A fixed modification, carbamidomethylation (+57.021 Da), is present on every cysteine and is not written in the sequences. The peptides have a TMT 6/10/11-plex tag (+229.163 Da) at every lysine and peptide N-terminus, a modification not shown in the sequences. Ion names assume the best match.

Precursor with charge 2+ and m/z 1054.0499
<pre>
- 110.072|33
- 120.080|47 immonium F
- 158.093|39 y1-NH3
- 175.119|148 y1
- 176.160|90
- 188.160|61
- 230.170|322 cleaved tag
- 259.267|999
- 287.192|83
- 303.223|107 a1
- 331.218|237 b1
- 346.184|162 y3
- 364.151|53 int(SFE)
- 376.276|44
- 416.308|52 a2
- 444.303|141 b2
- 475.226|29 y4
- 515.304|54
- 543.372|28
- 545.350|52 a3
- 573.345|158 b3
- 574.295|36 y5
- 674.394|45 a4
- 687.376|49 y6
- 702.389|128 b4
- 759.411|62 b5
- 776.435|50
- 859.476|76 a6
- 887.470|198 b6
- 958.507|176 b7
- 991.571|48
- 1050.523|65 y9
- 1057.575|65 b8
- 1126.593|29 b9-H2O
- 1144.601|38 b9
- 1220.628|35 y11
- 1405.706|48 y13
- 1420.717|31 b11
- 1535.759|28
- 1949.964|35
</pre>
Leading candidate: TLEEGQAVSFEIVEGNR
Estimated confidence: very high
Elemental formula: C88[13C]4H148N23[15N]O32
Precursor mass error: +2.7 ppm
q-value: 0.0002
Source protein: Cold shock protein CspB (cspB, P32081)
Protein's organism: Bacillus subtilis
Observed mass: 2106.085 Da

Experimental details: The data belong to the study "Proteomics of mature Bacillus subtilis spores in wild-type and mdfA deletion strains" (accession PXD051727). Biological source: Bacillus subtilis PY79. Recorded for this sample: strain: PY79; material: mature spores; extract: high pH reversed-phase peptide fraction; fraction: 2. Proteins were proteolysed with trypsin. Analysis was carried out on Orbitrap Fusion.